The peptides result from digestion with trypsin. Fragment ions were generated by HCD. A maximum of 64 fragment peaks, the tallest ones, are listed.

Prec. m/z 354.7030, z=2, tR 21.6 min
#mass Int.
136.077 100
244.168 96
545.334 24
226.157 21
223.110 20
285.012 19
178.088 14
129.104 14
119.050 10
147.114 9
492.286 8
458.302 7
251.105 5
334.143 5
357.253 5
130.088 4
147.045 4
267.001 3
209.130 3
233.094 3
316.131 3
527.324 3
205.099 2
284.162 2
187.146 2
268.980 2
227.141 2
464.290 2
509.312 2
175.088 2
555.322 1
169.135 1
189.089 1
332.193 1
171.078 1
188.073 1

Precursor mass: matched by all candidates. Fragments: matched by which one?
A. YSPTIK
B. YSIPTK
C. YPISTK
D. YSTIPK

Option D: YSTIPK. Matches (b and y ions) = 4 for A, 4 for B, 2 for C and 6 for D.

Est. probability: 0.99
Explained peaks: 147.114: y1 +K, 244.168: y2 +P, 357.253: y3 +I, 458.302: y4 +T, 545.334: y5 +S, 251.105: b2 +YS, 129.104: y1-H2O, 130.088: y1-NH3, 226.157: y2-H2O, 227.141: y2-NH3, 527.324: y5-H2O, 233.094: b2-H2O, 334.143: b3-H2O, 223.110: a2, 171.078: ST-H2O internal, 189.089: ST internal, 136.077: immonium Y